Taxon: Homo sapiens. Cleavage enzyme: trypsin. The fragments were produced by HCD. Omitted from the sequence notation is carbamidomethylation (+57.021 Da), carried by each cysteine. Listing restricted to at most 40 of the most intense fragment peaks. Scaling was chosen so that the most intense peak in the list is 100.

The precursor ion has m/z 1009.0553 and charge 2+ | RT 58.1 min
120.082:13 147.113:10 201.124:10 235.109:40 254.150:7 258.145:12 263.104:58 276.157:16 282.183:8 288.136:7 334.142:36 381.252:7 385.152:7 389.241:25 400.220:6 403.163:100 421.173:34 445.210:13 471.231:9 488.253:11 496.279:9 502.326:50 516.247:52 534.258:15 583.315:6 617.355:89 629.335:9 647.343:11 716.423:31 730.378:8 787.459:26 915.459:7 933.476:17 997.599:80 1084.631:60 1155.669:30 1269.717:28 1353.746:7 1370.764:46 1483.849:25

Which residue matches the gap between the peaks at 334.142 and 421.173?
Here the gap is 87.031, a match for serine (S) with its residue mass of 87.032.

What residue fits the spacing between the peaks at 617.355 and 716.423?
It works out to 99.068, which fits valine (V) (residue mass 99.068).

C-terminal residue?
Lysine (K)

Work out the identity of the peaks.
y1 +K at 147.113, y2 +E at 276.157, y3 +L at 389.241, y4 +L at 502.326, y5 +N(+0.98) at 617.355, y6 +V at 716.423, y7 +A at 787.459, y9 +PL at 997.599, y10 +S at 1084.631, y11 +A at 1155.669, y12 +N at 1269.717, y13 +T at 1370.764, y14 +L at 1483.849, b2 +DF at 263.104, b3 +A at 334.142, b4 +S at 421.173, b5 +I at 534.258, b6 +L at 647.343, b9 +TNA at 933.476, y2-H2O at 258.145, b4-H2O at 403.163, b5-H2O at 516.247, b6-H2O at 629.335, b7-H2O at 730.378, b9-H2O at 915.459, a2 at 235.109, internal SI at 201.124, internal PLA at 282.183, internal PLAV at 381.252, internal LTNA at 400.220, internal PLAVN(+0.98) at 496.279, immonium F at 120.082

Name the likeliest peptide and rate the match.
- DFASILTNASPLAVN(+0.98)LLEK | 0.90

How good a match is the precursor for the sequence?
Theory gives m/z 1009.0462; the error is then +9.0 ppm.

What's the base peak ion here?
The annotation at m/z 403.163 is b4-H2O, which stands for the first 4 residues (DFAS), charge 1+ after loss of water.

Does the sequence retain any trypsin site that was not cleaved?
None present.